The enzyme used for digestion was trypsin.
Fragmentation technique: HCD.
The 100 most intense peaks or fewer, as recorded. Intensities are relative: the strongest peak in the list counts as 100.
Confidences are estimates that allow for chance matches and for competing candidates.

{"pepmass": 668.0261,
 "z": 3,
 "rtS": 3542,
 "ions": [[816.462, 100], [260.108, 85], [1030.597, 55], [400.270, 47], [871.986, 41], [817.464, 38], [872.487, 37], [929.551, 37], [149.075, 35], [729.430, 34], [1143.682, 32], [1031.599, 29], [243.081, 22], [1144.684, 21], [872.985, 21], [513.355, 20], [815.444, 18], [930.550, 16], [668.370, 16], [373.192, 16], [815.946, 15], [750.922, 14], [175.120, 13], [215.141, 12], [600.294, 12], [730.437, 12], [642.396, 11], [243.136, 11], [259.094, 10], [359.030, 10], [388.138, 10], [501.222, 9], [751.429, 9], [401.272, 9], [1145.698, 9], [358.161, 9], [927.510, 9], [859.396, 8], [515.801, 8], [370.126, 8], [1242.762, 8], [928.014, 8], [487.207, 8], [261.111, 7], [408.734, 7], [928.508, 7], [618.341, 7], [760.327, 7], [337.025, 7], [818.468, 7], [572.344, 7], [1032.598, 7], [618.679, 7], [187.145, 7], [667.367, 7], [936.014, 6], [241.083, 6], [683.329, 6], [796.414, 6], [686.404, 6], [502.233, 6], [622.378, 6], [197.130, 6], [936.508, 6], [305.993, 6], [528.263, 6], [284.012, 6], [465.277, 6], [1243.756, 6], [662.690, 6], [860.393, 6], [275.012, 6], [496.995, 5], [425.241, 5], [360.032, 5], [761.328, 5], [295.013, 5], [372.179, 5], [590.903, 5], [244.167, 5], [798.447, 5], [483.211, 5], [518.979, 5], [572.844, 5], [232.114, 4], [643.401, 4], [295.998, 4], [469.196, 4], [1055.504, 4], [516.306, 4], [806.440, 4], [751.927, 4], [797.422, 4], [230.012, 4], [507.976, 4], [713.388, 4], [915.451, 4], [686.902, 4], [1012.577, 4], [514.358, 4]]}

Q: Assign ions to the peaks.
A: 175.120 (y1); 400.270 (y3); 513.355 (y4); 642.396 (y5); 729.430 (y6); 816.462 (y7); 408.734 (y7++); 929.551 (y8); 465.277 (y8++); 1030.597 (y9); 515.801 (y9++); 1143.682 (y10); 572.344 (y10++); 1242.762 (y11); 686.404 (y12++); 750.922 (y13++); 815.444 (y14++); 871.986 (y15++); 936.014 (y16++); 260.108 (b2); 373.192 (b3); 502.233 (b4); 760.327 (b6); 859.396 (b7); 798.447 (y7-H2O); 1012.577 (y9-H2O); 806.440 (y14-H2O++); 927.510 (y16-NH3++); 243.081 (b2-NH3); 1055.504 (b9-H2O); 232.114 (a2); 187.145 (internal-LT-CO); 197.130 (internal-LT-H2O); 215.141 (internal-LT); 241.083 (internal-EE-H2O); 243.136 (internal-LE); 259.094 (internal-EE); 358.161 (internal-EQ[Deamidated]V); 370.126 (internal-EEQ[Deamidated]-H2O); 372.179 (internal-LEE); 388.138 (internal-EEQ[Deamidated]); 487.207 (internal-EEQ[Deamidated]V); 501.222 (internal-LEEQ[Deamidated]); 261.111 (b2 13C); 401.272 (y3 13C); 514.358 (y4 13C); 516.306 (y9++ 13C); 572.844 (y10++ 13C); 643.401 (y5 13C); 686.902 (y12++ 13C); 730.437 (y6 13C); 751.429 (y13++ 13C); 751.927 (y13++ 13C2); 761.328 (b6 13C); 815.946 (y14++ 13C); 817.464 (y7 13C); 818.468 (y7 13C2); 860.393 (b7 13C); 872.487 (y15++ 13C); 872.985 (y15++ 13C2); 928.014 (y16-NH3++ 13C); 928.508 (y16-NH3++ 13C2); 930.550 (y8 13C); 936.508 (y16++ 13C); 1031.599 (y9 13C); 1032.598 (y9 13C2); 1144.684 (y10 13C); 1243.756 (y11 13C)

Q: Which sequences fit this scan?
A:
- MQLEEQ[Deamidated]VLTISSEIPKR	99%

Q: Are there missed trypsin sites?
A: The sequence shows 1: after K16.